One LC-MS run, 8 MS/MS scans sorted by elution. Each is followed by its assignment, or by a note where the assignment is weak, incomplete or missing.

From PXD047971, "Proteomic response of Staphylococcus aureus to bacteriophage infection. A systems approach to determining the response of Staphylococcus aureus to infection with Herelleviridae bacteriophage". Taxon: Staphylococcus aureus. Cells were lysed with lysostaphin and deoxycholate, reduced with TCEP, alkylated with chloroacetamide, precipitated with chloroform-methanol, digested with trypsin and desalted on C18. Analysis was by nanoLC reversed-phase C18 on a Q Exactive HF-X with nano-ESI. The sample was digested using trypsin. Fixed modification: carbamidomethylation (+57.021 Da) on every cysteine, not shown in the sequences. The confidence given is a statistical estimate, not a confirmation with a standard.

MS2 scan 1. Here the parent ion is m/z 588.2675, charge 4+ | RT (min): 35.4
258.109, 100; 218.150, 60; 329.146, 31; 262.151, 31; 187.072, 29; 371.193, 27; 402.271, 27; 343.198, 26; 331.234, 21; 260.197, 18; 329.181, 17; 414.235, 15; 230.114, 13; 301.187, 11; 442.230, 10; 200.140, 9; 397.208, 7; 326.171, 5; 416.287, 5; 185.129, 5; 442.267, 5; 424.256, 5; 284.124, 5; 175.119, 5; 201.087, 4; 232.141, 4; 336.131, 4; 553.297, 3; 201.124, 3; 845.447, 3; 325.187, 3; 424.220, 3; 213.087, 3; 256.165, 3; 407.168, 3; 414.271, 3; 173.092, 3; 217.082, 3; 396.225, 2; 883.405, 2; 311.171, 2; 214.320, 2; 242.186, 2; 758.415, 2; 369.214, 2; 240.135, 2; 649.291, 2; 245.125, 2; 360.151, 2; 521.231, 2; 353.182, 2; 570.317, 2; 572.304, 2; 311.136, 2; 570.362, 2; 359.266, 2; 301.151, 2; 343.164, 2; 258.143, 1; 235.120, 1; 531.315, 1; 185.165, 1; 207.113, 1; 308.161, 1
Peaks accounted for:
y_1	175.119
y_2	232.141
y_8	883.405
y_6	649.291
y_5	521.231
Ranking:
1. WATHGVPNHENSHPHQSSN[Deamidated]GR	possible

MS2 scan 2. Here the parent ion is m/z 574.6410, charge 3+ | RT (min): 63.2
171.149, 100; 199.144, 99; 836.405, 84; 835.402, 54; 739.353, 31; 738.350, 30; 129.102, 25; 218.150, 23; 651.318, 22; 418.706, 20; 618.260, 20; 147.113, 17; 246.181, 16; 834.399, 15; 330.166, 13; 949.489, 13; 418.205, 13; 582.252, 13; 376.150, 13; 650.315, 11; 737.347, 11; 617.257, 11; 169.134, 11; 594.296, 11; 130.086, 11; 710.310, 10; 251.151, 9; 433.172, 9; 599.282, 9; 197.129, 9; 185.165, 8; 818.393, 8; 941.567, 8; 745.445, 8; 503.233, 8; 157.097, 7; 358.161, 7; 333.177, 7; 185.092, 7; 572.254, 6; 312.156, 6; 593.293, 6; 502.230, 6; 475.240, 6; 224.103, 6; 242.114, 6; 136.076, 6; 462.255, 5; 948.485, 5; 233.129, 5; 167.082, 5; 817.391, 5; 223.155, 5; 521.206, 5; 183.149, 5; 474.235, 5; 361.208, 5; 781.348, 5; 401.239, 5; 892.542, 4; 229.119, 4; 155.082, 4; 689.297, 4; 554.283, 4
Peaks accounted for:
y_1-H2O	129.102
y_1	147.113
b_5	582.252
y_1-NH3	130.086
b_6	710.310
b_2	251.151
y_8	941.567
y_6	745.445
a_2	223.155
b_7	781.348
Ranking:
1. HLDTDQAPVLDELKK	probable
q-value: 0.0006

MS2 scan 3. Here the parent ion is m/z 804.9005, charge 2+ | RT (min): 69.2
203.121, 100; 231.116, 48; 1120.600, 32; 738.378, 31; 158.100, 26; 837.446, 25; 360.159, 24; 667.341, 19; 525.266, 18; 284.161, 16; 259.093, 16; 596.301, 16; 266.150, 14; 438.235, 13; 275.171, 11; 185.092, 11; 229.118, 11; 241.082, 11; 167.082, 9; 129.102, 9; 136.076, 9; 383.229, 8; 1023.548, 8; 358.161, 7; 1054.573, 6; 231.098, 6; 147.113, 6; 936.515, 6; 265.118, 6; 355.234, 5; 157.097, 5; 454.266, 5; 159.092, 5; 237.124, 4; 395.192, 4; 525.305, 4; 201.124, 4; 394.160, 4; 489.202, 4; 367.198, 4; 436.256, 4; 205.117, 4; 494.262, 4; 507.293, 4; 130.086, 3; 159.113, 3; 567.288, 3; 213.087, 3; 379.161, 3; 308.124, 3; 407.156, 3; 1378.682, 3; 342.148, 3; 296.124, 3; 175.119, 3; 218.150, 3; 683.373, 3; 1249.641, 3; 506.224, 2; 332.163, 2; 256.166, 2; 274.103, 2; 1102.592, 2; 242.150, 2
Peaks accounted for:
a_2	203.121
b_2	231.116
y_12	1120.600
y_8	738.378
y_9	837.446
b_3	360.159
y_7	667.341
y_5	525.266
internal PSV	284.161
internal EE	259.093
y_6	596.301
internal PSV-H2O	266.150
y_4	438.235
y_3	275.171
internal PS	185.092
internal VE	229.118
internal EE-H2O	241.082
internal PS-H2O	167.082
y_1-H2O	129.102
imm(Y)	136.076
internal PSVV	383.229
y_11	1023.548
internal VEE	358.161
internal EE-CO	231.098
y_1	147.113
y_10	936.515
internal PS-CO	157.097
internal PSVVA	454.266
internal PSVVAA	525.305
y_2-NH3	201.124
b_4	489.202
y_1-NH3	130.086
internal ASYG	379.161
internal SYG	308.124
y_14	1378.682
b_3-H2O	342.148
y_2	218.150
y_13	1249.641
a_3	332.163
y_12-H2O	1102.592
internal VAA	242.150
Ranking:
1. MVEEPSVVAAASYGAK	confident
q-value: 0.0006

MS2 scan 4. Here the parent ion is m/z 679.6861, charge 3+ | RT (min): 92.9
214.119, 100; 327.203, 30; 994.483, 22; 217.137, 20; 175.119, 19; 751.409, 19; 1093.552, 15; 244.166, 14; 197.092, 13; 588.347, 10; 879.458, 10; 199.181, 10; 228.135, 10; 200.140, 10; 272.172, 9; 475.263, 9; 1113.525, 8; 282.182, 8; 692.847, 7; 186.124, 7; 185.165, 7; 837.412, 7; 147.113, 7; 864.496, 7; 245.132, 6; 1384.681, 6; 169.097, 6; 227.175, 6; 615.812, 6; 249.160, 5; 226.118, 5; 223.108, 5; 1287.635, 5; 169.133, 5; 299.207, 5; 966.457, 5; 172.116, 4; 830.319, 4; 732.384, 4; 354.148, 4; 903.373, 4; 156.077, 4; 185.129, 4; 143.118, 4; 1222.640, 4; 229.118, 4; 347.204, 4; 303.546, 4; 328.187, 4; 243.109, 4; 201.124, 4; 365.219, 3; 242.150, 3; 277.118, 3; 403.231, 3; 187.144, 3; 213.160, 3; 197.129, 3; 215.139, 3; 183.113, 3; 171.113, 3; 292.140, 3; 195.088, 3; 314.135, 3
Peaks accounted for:
y_1	175.119
y_6	751.409
y_5	588.347
y_4	475.263
a_2	185.165
y_7	864.496
y_11	1222.640
y_3	347.204
b_3	328.187
b_2	213.160
Ranking:
1. LVDMNQIETGAIYIQATR with an M+1 precursor	likely
2. LVDMN[Deamidated]QIETGAIYIQATR	unlikely
A deamidated peptide is hard to tell from a heavier isotope of the unmodified one.
Protein: D-alanine aminotransferase (dat, P63511)

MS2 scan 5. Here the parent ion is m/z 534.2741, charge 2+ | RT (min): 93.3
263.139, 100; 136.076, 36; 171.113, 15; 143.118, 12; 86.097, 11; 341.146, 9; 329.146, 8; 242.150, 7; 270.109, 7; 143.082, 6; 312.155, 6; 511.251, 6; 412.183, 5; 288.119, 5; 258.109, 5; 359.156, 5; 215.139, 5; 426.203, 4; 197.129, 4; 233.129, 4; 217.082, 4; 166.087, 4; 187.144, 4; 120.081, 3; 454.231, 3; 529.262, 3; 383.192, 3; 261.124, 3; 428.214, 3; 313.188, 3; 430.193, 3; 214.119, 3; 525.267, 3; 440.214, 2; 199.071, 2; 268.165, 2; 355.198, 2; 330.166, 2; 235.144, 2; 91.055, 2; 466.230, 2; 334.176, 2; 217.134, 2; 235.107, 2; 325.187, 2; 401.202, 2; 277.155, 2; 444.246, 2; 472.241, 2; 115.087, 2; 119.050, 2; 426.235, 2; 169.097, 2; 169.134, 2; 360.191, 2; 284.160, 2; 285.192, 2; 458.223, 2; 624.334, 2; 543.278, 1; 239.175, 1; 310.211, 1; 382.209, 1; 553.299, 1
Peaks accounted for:
y_2	263.139
imm(Y)	136.076
b_2	171.113
a_2	143.118
imm(L/I)	86.097
internal AAAD	329.146
b_3	242.150
internal ADT-H2O	270.109
internal AA	143.082
internal DTI-H2O	312.155
b_6-H2O	511.251
internal ADT	288.119
internal AAD	258.109
internal AADT	359.156
internal TI	215.139
y_3	426.203
internal TI-H2O	197.129
internal YP-CO	233.129
internal DT	217.082
y_1	166.087
internal TI-CO	187.144
imm(F)	120.081
b_6	529.262
internal YP	261.124
b_5	428.214
b_4	313.188
internal AAA	214.119
precursor-H2O++	525.267
internal DT-H2O	199.071
internal DTI	330.166
internal ADTI	401.202
internal IY	277.155
internal AA-CO	115.087
a_4	285.192
b_7-H2O	624.334
Ranking:
1. VAAADTIYPF	confident
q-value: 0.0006

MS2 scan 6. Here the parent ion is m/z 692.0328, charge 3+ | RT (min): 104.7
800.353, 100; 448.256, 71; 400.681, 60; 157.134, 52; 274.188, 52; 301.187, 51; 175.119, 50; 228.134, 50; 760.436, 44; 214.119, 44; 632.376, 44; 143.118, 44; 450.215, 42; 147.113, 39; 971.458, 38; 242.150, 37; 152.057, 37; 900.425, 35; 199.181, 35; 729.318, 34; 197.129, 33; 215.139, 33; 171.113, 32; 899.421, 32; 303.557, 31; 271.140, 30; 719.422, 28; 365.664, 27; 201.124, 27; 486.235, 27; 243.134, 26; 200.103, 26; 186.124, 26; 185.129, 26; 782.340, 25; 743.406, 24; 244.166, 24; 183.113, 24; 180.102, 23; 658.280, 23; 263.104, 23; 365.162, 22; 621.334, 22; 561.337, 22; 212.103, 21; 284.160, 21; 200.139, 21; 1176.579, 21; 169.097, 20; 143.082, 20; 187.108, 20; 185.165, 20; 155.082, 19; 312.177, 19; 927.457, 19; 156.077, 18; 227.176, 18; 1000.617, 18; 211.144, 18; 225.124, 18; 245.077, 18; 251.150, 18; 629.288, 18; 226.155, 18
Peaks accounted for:
y_4	448.256
a_2	157.134
y_3	301.187
y_7	760.436
y_6	632.376
y_1	147.113
b_3	242.150
internal VGN	271.140
b_2	185.129
y_7-NH3	743.406
y_2	244.166
y_5	561.337
y_3-NH3	284.160
y_11	1176.579
y_2-H2O	226.155
Ranking:
1. ALGASGVLEVGNNMQAIFGPK with an M+1 precursor	confident
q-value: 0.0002 | Protein: PTS system glucoside-specific EIICBA component (glcB, Q99R97)

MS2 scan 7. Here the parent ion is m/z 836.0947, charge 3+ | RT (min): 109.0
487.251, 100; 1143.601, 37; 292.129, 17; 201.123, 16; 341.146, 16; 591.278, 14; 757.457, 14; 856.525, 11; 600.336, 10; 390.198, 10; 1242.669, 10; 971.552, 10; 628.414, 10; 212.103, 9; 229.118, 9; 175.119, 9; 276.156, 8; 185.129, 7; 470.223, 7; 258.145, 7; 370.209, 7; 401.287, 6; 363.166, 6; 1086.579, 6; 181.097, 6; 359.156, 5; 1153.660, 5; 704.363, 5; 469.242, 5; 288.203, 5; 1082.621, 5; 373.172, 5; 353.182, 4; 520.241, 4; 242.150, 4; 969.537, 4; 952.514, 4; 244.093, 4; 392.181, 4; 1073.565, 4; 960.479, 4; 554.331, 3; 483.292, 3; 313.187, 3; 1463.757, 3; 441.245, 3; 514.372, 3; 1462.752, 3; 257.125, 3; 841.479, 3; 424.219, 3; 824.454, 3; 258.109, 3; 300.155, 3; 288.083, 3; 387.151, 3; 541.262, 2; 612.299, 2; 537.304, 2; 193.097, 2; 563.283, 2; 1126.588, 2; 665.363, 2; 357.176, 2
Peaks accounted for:
y_10	1143.601
internal AGY	292.129
y_6	757.457
y_7	856.525
y_11	1242.669
y_8	971.552
y_5	628.414
y_1	175.119
b_2	185.129
y_3	401.287
y_9	1086.579
internal ADAT	359.156
y_2	288.203
b_4-H2O	353.182
y_13 iso1	1463.757
y_4	514.372
y_13	1462.752
b_5-H2O	424.219
internal ADA	258.109
internal IAD	300.155
internal GDD	288.083
internal VGDD	387.151
b_7-H2O	612.299
internal ENI	357.176
Ranking:
1. AIADATSLTEAGYVGDDVENILLR	confident
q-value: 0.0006 | Protein: ATP-dependent Clp protease ATP-binding subunit ClpX (clpX, P63789)

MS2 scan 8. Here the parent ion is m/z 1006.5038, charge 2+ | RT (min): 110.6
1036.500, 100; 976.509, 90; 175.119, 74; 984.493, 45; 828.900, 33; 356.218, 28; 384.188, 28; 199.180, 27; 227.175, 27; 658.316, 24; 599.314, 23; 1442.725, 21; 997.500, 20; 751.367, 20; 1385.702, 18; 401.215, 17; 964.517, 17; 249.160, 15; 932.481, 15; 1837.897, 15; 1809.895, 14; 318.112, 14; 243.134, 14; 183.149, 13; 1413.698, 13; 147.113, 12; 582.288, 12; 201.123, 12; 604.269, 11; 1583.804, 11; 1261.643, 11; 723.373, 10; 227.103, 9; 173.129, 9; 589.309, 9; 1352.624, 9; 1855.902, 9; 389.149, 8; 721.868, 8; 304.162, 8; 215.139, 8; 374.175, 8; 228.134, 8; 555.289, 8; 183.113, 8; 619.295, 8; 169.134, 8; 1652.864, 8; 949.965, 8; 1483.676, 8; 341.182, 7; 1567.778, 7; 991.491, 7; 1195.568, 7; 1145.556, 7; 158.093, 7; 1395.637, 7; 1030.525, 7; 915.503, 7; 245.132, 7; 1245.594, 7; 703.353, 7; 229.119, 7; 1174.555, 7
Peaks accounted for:
b_9	1036.500
y_8	976.509
y_1	175.119
y_14++	828.900
b_3	356.218
y_3-NH3	384.188
a_2	199.180
b_2	227.175
y_5	599.314
precursor-H2O++	997.500
b_6	751.367
a_12	1385.702
y_3	401.215
b_16	1837.897
a_16	1809.895
internal LE	243.134
b_12	1413.698
y_5-NH3	582.288
y_11	1261.643
a_6	723.373
internal PE	227.103
y_2	304.162
internal LE-CO	215.139
internal ELM	374.175
y_16++	949.965
y_1-NH3	158.093
y_12-NH3	1395.637
internal LM	245.132
Ranking:
1. ILELMEAVDTYIPTPER with a sodium ion in place of a proton (+21.982 Da) (unlocalised)	probable
Protein: Elongation factor Tu (tuf, P64028)